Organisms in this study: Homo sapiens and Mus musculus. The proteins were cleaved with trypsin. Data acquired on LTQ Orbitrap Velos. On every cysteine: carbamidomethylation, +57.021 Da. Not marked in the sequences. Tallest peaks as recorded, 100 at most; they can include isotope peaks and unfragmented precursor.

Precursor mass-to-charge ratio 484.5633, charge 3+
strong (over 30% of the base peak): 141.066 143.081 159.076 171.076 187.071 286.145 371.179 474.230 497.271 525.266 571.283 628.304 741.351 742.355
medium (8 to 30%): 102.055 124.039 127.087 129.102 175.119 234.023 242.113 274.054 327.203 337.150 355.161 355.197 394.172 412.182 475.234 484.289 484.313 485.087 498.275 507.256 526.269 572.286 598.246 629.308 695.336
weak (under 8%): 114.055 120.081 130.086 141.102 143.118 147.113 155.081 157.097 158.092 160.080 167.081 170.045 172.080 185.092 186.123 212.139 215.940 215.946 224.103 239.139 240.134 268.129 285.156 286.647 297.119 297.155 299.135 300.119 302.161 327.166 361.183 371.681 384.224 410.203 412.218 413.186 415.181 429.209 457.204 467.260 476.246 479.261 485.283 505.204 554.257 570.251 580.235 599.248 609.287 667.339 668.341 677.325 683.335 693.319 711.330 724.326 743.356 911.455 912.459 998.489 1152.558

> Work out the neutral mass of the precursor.
1450.668 Da, from (m/z − 1.00728) × 3.

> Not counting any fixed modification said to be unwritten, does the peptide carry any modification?
Yes, oxidation on P3, oxidation on P9 and oxidation on P12.

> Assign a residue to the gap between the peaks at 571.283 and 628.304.
Taking the difference yields 57.021, in agreement with glycine (G), residue mass 57.021.

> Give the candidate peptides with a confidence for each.
GEP[Oxidation]GPSGLP[Oxidation]GPP[Oxidation]GER, 0.90

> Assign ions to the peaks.
175.119 y1 | 361.183 y3 | 474.230 y4 | 571.283 y5 | 286.145 y5(2+) | 628.304 y6 | 741.351 y7 | 371.179 y7(2+) | 911.455 y9 | 998.489 y10 | 1152.558 y12 | 187.071 b2 | 300.119 b3 | 598.246 b7 | 711.330 b8 | 158.092 y1-17 | 457.204 y4-17 | 554.257 y5-17 | 724.326 y7-17 | 580.235 b7-18 | 693.319 b8-18 | 159.076 a2 | 570.251 a7 | 683.335 a8 | 127.087 int(GP-28) | 143.081 int(P[Oxidation]G-28) | 155.081 int(GP) | 157.097 int(PS-28) | 167.081 int(PS-18) | 171.076 int(P[Oxidation]G) | 185.092 int(PS) | 224.103 int(GPS-18) | 242.113 int(GPS) | 268.129 int(P[Oxidation]GP) | 299.135 int(GPSG) | 355.161 int(P[Oxidation]GPS) | 355.197 int(PSGL) | 412.182 int(P[Oxidation]GPSG) | 525.266 int(P[Oxidation]GPSGL) | 102.055 imm E | 160.080 a2 iso1 | 172.080 int(P[Oxidation]G) iso1 | 286.647 y5(2+) iso1 | 371.681 y7(2+) iso1 | 413.186 int(P[Oxidation]GPSG) iso1 | 475.234 y4 iso1 | 526.269 int(P[Oxidation]GPSGL) iso1 | 572.286 y5 iso1 | 599.248 b7 iso1 | 629.308 y6 iso1 | 742.355 y7 iso1 | 743.356 y7 iso2 | 912.459 y9 iso1

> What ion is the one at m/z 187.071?
The peak at m/z 187.071 is b2: the first 2 residues (GE), charge 1+.

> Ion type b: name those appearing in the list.
b2, b3, b7 and b8.

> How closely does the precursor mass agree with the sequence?
The calculated m/z is 484.5636, so the error is -0.5 ppm.